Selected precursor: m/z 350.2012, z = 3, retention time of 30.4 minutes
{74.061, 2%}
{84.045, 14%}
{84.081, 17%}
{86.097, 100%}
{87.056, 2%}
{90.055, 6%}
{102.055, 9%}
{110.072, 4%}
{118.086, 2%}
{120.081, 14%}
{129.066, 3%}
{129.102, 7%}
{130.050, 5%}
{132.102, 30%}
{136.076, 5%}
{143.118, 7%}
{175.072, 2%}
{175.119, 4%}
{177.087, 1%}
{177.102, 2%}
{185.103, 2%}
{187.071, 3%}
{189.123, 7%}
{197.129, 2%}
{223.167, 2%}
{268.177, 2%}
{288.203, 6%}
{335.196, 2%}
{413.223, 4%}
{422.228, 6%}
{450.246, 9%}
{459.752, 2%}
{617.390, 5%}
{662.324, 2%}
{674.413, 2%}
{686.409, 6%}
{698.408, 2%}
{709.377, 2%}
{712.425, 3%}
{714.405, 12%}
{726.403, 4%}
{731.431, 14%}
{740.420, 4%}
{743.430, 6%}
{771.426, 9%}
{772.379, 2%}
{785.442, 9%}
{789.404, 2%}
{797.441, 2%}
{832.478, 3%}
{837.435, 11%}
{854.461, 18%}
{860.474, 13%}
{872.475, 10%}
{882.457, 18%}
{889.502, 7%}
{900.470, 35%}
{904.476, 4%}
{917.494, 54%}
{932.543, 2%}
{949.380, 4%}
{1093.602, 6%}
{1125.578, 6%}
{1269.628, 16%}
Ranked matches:
1) KRKGFNEGL - secure
Theoretical neutral mass: 1047.5825 Da
Error: -0.7 ppm
Intensity explained: 62%
Bond coverage: 4 of 8
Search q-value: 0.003
Residues the ladder does not order: K1-F5
Fragment ions:
86.097 imm(L/I)
917.494 b8
900.470 b8-17
132.102 y1
84.081 imm(K-17)
120.081 imm(F)
731.431 b6
84.045 imm(E-18)
860.474 b7
714.405 b6-17
102.055 imm(E)
450.246 b8-18^2
889.502 a8
189.123 y2
422.228 b7-17^2
617.390 b5
187.071 internal-EG
832.478 a7
268.177 b2-17
87.056 imm(N)

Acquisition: The specimen is from Homo sapiens. Digestion enzyme: none used. Acquisition was done on orbitrap.